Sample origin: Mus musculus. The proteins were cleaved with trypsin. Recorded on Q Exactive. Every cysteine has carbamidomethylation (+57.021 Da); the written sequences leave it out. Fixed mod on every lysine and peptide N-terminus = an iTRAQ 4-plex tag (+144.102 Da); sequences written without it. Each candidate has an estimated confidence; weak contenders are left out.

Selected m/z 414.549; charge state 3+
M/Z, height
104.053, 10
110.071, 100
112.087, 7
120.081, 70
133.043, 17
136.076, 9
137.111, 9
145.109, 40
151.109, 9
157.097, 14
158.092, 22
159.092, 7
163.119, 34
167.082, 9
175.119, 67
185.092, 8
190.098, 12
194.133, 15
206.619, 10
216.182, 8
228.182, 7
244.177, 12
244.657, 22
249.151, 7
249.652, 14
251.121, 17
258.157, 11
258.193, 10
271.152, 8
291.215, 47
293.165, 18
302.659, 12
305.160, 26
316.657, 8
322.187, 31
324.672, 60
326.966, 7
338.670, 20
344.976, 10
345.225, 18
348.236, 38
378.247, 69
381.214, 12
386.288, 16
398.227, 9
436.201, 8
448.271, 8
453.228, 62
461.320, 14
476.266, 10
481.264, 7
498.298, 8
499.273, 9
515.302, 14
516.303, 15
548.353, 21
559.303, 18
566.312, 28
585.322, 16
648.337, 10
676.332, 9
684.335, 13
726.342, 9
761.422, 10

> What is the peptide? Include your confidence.
RNTCIMFR
Posterior probability: 99%

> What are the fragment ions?
y_1 = 175.119 | y_2 = 322.187 | y_3 = 453.228 | y_4 = 566.312 | y_5 = 726.342 | b_1^2 = 151.109 | b_3 = 516.303 | b_4 = 676.332 | b_4^2 = 338.670 | y_1-NH3 = 158.092 | y_2-NH3 = 305.160 | y_3-NH3 = 436.201 | b_2-NH3 = 398.227 | b_3-NH3 = 499.273 | b_3-H2O^2 = 249.652 | a_4 = 648.337 | Imm-M = 104.053 | Imm-R-NH3 = 112.087 | Imm-F = 120.081 | Imm-C(cam) = 133.043 | cleaved tag = 145.109